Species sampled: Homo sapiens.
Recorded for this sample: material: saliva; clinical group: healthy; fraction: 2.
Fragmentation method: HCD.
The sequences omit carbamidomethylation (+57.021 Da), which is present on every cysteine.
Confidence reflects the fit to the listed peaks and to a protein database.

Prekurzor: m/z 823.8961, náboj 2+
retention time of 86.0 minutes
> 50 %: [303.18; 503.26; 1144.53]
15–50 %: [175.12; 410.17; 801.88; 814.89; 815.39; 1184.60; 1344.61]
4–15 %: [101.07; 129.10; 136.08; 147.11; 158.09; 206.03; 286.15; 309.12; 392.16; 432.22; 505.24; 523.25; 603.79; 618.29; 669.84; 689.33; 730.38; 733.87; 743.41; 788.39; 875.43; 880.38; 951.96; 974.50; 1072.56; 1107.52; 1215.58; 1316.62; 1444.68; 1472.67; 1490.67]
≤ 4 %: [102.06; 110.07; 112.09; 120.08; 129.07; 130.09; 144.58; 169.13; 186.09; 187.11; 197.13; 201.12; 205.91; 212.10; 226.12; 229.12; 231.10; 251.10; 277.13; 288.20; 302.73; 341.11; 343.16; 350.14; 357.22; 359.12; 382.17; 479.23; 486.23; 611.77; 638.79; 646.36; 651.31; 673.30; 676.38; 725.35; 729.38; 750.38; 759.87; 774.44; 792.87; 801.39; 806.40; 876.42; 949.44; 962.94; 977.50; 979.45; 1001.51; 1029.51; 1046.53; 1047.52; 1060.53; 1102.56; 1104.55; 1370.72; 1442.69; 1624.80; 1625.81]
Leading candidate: [Acetyl]-CQTLQVSVADAEQR
Assignment confidence: almost certain, 98%
Alternative assignments: none
PTMs: acetylation on the N-terminus
Chemical formula: C66H111N21O26S
Theoretical neutral mass: 1645.7730 Da
Protein match: Keratin, type II cytoskeletal 4 (KRT4, P19013)
Protein positions: 376-389
Protein's organism: Homo sapiens
Observed mass: 1645.778 Da
Order not fixed by the main ion series: C1-L4
Labelled peaks: {"175.12": "y1", "303.18": "y2", "432.22": "y3", "503.26": "y4", "618.29": "y5", "689.33": "y6", "788.39": "y7", "875.43": "y8", "974.50": "y9", "1102.56": "y10", "673.30": "b5", "1029.51": "b9", "1144.53": "b10", "1215.58": "b11", "1344.61": "b12", "1472.67": "b13", "158.09": "y1-NH3", "286.15": "y2-NH3", "486.23": "y4-NH3", "1316.62": "a12", "1444.68": "a13", "814.89": "precursor-H2O++", "815.39": "precursor-NH3++", "187.11": "internal VS", "357.22": "internal VSVA", "101.07": "imm Q", "102.06": "imm E", "112.09": "imm R-NH3"}